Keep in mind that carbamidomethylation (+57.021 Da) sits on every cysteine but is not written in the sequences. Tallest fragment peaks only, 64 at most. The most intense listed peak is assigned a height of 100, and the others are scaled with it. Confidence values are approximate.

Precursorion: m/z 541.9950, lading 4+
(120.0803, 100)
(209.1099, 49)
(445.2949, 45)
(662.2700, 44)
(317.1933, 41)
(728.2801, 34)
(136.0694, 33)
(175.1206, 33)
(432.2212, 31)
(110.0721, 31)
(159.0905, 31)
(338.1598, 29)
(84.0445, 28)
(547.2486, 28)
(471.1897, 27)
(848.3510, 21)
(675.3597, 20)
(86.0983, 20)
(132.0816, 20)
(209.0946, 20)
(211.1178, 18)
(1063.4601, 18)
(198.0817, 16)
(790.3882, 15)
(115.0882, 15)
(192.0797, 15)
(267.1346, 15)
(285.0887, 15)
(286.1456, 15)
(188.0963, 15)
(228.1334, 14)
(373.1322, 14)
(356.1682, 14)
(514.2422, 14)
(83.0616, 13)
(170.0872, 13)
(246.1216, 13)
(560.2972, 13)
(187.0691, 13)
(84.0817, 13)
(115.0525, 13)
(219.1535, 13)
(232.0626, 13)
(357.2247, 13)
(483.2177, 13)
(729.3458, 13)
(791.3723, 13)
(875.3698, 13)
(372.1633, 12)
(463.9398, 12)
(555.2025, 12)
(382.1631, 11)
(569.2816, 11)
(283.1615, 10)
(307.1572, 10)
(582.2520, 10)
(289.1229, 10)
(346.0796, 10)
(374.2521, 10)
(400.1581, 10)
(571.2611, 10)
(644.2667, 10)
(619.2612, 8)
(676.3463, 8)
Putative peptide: AHFDAGEFVQSWDDDAARK - fairly confident
Elemental formula: C95H133N27O32 | Calculated monoisotopic mass: 2163.9610 Da | Precursor error: -4.7 ppm | Share of listed intensity explained: 32% | Cleavages seen: 6 of 18 | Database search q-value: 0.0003 | Precursor neutral mass: 2163.951 Da | Stretches of unproven order: A1-F3, A5-F8, V9-Q10, S11-D15, A17-K19
Peaks accounted for: {"imm. E-H2O": 84.0445, "imm. K-NH3": 84.0817, "imm. H": 110.0721, "imm. F": 120.0803, "imm. W": 159.0905, "b3-H2O": 338.1598, "b3": 356.1682, "y3-NH3": 357.2247, "internal DAGE": 373.1322, "y3": 374.2521, "internal HFD": 400.1581, "y4": 445.2949, "b4": 471.1897, "b8": 875.3698, "y9": 1063.4601}

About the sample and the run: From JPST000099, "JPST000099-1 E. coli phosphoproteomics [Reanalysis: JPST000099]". The sample was sourced from Escherichia coli. Proteolysis: trypsin. What were the spectra measured on? TripleTOF 5600.